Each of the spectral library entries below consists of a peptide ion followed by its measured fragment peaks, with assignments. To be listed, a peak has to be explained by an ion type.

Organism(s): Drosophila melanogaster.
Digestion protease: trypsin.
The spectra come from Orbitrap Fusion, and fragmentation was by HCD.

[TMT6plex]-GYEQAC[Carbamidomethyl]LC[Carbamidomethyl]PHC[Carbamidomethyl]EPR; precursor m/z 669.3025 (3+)
110.0711 30 imm H
133.0431 81 imm C(cam)
136.0753 18 imm Y
175.1187 39 y1
230.1703 52 tag ion
235.1190 23 internal-PH
255.1451 29 y2-NH3
272.1710 88 y2
287.1916 16 b1
349.6553 28 y5²⁺
450.2544 37 b2
524.1930 28 internal-PHC[Carbamidomethyl]E
561.2455 39 y4
579.2961 78 b3
679.3613 20 a4
698.3048 22 y5
707.3546 95 b4
750.4028 15 a5
778.3938 66 b5
795.3558 100 y6
910.4286 28 a6
938.4249 65 b6
955.3887 56 y7
Est. probability: 99%